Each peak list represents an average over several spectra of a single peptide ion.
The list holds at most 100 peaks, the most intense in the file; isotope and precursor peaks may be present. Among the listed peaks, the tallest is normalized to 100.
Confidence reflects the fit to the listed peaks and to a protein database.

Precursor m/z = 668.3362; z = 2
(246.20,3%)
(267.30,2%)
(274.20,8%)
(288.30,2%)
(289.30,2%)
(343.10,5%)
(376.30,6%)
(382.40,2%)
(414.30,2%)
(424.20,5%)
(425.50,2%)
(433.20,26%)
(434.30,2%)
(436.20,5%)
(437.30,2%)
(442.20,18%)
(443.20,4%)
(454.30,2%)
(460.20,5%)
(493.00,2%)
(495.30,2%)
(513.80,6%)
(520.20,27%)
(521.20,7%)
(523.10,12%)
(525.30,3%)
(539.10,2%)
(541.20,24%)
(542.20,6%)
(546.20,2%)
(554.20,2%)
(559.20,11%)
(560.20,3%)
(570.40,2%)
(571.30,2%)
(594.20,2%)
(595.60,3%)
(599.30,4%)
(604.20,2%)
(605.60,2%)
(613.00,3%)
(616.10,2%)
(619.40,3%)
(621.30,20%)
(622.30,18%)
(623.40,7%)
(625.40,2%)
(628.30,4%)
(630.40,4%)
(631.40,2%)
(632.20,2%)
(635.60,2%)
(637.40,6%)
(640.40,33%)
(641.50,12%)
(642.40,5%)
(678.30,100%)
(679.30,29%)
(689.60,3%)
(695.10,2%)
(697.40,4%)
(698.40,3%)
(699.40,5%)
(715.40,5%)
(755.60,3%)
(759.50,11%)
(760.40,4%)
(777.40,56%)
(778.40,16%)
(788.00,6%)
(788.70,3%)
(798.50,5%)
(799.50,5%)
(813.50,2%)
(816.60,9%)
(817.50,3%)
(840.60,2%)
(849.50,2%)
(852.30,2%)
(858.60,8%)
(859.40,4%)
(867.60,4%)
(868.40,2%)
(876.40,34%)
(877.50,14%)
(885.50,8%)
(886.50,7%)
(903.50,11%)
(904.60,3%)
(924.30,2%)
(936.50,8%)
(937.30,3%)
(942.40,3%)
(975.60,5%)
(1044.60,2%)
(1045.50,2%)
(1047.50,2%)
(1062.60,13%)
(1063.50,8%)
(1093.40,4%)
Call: SWSVVVGTSGSNR (very strong, 99%)
Mods: none; Calculated monoisotopic mass: 1334.6579 Da; Cleavages seen: 10 of 12
Identified fragments: [(246.20, "a2"), (274.20, "b2"), (289.30, "y2"), (343.10, "b3-H2O"), (376.30, "y3"), (433.20, "y4"), (434.30, "y4 M+1"), (442.20, "b4-H2O"), (443.20, "b4-H2O M+1"), (460.20, "b4"), (520.20, "y5"), (521.20, "y5 M+1"), (541.20, "b5-H2O"), (542.20, "b5-H2O M+1"), (559.20, "b5"), (560.20, "b5 M+1"), (621.30, "y6"), (640.40, "b6-H2O"), (641.50, "b6-H2O M+1"), (678.30, "y7"), (679.30, "y7 M+1"), (697.40, "b7-H2O"), (698.40, "b7-H2O M+1"), (715.40, "b7"), (777.40, "y8"), (778.40, "y8 M+1"), (798.50, "b8-H2O"), (876.40, "y9"), (877.50, "y9 M+1"), (885.50, "b9-H2O"), (903.50, "b9"), (904.60, "b9 M+1"), (975.60, "y10"), (1044.60, "y11-H2O"), (1047.50, "b11"), (1062.60, "y11"), (1063.50, "y11 M+1")]

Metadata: The sample was sourced from Escherichia coli. Fragmentation | CID. Expect fragment mass errors of up to 0.5 m/z.